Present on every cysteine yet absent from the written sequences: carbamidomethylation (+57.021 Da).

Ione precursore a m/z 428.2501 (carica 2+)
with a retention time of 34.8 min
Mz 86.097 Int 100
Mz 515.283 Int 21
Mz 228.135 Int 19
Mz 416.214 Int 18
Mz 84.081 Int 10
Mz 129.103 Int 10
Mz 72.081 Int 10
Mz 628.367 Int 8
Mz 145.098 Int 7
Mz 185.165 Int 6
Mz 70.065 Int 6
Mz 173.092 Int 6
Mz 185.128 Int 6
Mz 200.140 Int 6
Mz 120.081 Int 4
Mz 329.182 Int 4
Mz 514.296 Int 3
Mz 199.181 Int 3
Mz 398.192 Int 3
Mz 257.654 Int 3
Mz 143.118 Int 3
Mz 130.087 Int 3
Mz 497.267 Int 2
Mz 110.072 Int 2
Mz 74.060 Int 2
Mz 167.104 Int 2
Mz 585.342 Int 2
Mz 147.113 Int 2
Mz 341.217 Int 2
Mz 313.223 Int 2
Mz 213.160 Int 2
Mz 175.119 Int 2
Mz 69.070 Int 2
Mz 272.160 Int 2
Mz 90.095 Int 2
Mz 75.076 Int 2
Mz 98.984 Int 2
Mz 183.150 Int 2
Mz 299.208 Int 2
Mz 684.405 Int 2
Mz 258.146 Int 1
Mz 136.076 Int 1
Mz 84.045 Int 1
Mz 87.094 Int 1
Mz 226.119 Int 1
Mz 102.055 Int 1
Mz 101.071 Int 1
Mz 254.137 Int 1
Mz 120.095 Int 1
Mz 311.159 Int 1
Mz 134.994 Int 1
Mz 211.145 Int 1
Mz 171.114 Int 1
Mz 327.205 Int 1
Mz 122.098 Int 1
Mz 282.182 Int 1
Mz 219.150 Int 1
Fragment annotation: 72.081 (imm(V)); 86.097 (imm(L/I)); 143.118 (internal GI-CO); 171.114 (internal GI); 185.128 (y1); 185.165 (internal IV-CO); 200.140 (a3); 213.160 (internal IV); 228.135 (b3); 258.146 (y5++); 272.160 (y2); 313.223 (a4); 329.182 (y3); 341.217 (b4); 416.214 (y4); 497.267 (y5-H2O); 515.283 (y5); 628.367 (y6)
Match: GGIIVSGSR(+10)
Certainty: confident
Modifications: a heavy SILAC label on R9; Theoretical neutral mass: 854.4849 Da; Precursor error: +0.8 ppm; Matched intensity: 68%; Bonds covered: 6 of 8; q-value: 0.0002; Protein match: F-box/WD repeat-containing protein 4 (FBXW4, P57775); Protein's organism: Homo sapiens; Stretches of unproven order: G1-I3

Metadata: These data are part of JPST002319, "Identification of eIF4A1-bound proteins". The biological source of the sample is Homo sapiens. The study identifies proteins bound to the translation initiation factor eIF4A1 in HEK293 cells. Lysates from unlabelled naive cells and heavy-labelled cells expressing SBP-tagged eIF4A1 were subjected to streptavidin pulldown and pooled for a single SILAC LC-MS/MS analysis. Experimental condition: strain: HEK293; material: cells; extract: streptavidin pulldown; silac mix: light naive cells vs heavy SBP-tagged eIF4A1-expressing cells. The proteins underwent trypsin digestion. Spectrometer: Q Exactive.